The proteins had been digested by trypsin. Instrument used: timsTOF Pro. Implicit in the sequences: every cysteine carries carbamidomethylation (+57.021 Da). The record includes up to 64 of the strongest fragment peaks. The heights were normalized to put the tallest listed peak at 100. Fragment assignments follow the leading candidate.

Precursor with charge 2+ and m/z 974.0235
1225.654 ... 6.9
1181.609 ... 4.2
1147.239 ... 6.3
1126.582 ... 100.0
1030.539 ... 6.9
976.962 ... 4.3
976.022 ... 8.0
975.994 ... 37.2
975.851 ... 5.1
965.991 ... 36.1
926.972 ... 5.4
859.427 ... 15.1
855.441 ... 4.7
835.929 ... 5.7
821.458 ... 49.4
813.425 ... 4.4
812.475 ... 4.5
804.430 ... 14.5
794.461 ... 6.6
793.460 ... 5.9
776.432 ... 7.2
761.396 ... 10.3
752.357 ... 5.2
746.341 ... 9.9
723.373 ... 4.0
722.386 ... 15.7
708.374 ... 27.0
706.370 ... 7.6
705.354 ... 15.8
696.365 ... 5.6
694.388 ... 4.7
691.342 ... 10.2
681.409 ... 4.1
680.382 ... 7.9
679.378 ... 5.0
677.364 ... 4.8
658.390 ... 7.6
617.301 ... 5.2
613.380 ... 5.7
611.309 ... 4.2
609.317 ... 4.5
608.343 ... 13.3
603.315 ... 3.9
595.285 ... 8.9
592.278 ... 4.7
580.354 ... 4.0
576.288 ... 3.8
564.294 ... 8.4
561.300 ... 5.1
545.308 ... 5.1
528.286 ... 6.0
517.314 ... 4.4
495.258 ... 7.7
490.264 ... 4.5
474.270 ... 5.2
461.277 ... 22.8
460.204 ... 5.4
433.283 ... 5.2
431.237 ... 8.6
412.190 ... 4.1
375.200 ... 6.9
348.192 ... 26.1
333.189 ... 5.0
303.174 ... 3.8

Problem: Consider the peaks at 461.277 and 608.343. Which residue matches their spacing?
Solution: The gap amounts to 147.066; the matching residue is phenylalanine (F) at residue mass 147.068.

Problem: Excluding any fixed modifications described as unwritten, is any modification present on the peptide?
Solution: No modifications to list.

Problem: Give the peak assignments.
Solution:
303.174 → y2
431.237 → y3
617.301 → y5
746.341 → y6
859.427 → y7
1126.582 → y10
1225.654 → y11
348.192 → b3
461.277 → b4
608.343 → b5
722.386 → b6
821.458 → b7
705.354 → b6-NH3
804.430 → b7-NH3
433.283 → a4
580.354 → a5
694.388 → a6
793.460 → a7
375.200 → int IFN
474.270 → int IFNV
495.258 → int YAIF

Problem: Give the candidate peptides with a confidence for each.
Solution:
1. IYAIFNVPGLIEADQQR [0.99]

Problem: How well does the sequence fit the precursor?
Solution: The calculated m/z equals 974.0204; accordingly, the error equals +3.2 ppm.

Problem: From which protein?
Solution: AIG1-type G domain-containing protein (EDS130_LOCUS36531, A0A815LEV1, Adineta ricciae), residues 60 to 76.

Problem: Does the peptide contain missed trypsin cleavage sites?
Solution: It has none.

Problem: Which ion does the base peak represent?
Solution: m/z 1126.582 is due to y10, that is, the last 10 residues (PGLIEADQQR), charge 1+.